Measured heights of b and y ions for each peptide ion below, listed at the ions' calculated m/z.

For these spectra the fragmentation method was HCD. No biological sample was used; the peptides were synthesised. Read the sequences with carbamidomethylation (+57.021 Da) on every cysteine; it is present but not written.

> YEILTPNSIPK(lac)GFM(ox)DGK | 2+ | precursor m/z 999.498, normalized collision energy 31
147.113 17 y1+
204.134 18 y2+
293.113 100 b2+
319.161 5 y3+
406.197 57 b3+
466.197 5 y4+
519.281 3 b4+
613.265 2 y5+
620.329 10 b5+
641.311 3 y11++
670.286 14 y6+
689.837 9 y12++
693.369 1 b12++
717.382 9 b6+
831.425 1 b7+
870.403 2 y7+
967.455 99 y8+
1167.571 10 y10+
1281.614 2 y11+
1378.667 37 y12+
1479.715 9 y13+
1592.799 4 y14+
1834.926 2 y16+

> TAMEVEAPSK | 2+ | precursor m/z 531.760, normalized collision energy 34
147.113 29 y1+
173.092 100 b2+
234.145 6 y2+
304.133 4 b3+
331.198 35 y3+
402.235 21 y4+
630.346 24 y6+
759.388 28 y7+
890.429 27 y8+

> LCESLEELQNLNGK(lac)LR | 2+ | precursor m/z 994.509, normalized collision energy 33
175.119 98 y1+
288.203 33 y2+
545.341 37 y4+
659.383 45 y5+
772.468 40 y6+
886.510 77 y7+
1014.569 100 y8+
1127.653 73 y9+
1256.696 69 y10+
1385.738 83 y11+
1498.822 37 y12+
1585.854 32 y13+
1714.897 25 y14+

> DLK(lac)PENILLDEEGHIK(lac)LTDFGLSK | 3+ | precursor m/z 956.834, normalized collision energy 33
147.113 29 y1+
229.118 26 b2+
234.145 31 y2+
347.229 11 y3+
404.250 20 y4+
429.234 100 b3+
551.319 47 y5+
666.346 10 y6+
767.393 27 y7+
880.477 28 y8+
880.939 15 y15++
937.481 17 y16++
994.023 19 y17++
995.012 14 b16++
1050.565 22 y18++
1051.554 12 b17++
1080.594 31 y9+
1107.586 16 y19++
1193.678 21 y10+
1220.634 52 y21++
1330.737 11 y11+
1387.758 22 y12+
1516.801 14 y13+
1760.870 24 y15+
1873.954 12 y16+
1987.038 9 y17+

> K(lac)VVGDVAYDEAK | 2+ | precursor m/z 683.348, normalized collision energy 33
147.113 6 y1+
218.150 10 y2+
300.192 42 b2+
347.193 8 y3+
399.260 12 b3+
462.219 15 y4+
571.309 3 b5+
625.283 21 y5+
696.320 21 y6+
741.414 1 b7+
795.388 15 y7+
910.415 9 y8+
967.437 48 y9+
1066.505 100 y10+
1148.547 1 b10+
1165.573 11 y11+

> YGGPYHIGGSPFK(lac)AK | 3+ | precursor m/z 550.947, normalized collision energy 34
147.113 21 y1+
218.150 17 y2+
221.092 16 b2+
278.114 5 b3+
331.697 16 y5++
338.148 5 b6++
375.166 2 b4+
418.266 27 y3+
538.230 3 b5+
557.306 24 y10++
565.334 10 y4+
638.838 2 y11++
662.387 33 y5+
675.289 7 b6+
687.364 6 y12++
715.875 14 y13++
717.346 5 b13++
744.386 52 y14++
749.419 5 y6+
806.441 12 y7+
863.462 100 y8+
976.546 51 y9+
1113.605 14 y10+
1276.668 6 y11+

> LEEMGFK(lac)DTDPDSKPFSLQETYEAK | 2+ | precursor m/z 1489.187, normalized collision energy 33
243.134 39 b2+
1312.642 100 y11+
1450.604 57 b12+
1527.769 81 y13+
1739.849 72 y15+